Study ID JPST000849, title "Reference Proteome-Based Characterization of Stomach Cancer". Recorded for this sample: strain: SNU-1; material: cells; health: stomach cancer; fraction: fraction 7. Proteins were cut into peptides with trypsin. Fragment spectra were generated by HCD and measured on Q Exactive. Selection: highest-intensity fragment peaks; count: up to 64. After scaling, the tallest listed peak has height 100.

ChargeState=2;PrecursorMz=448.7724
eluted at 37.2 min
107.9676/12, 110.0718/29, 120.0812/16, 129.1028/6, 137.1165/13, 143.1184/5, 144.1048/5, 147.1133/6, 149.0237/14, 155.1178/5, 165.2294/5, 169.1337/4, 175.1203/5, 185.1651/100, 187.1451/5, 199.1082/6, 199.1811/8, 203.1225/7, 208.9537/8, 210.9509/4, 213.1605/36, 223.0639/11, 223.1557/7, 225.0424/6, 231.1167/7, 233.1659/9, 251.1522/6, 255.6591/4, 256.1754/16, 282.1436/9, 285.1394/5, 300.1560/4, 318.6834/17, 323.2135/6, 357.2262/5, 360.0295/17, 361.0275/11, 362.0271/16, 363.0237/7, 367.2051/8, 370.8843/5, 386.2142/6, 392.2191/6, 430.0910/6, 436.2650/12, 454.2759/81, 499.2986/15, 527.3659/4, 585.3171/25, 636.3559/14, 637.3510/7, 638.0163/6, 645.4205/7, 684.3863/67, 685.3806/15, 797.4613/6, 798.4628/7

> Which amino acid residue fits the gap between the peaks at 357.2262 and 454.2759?
That is a gap of 97.0497, so it matches proline (P) (residue mass 97.0528).

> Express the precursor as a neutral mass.
895.530 Da, calculated as (m/z − 1.00728) × 2.

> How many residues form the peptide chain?
8 residues.

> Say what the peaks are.
256.1754 (y2) | 357.2262 (y3) | 454.2759 (y4) | 585.3171 (y5) | 684.3863 (y6) | 213.1605 (b2) | 137.1165 (y1-H2O) | 436.2650 (y4-H2O) | 185.1651 (a2) | 199.1082 (internal-PT) | 203.1225 (internal-VM-CO) | 231.1167 (internal-VM) | 282.1436 (internal-PTT-H2O) | 300.1560 (internal-PTT)

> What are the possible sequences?
1) VIVMPTTK[+8.0142]: very strong, 99%

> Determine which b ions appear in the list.
b2.

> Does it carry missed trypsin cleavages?
None were missed.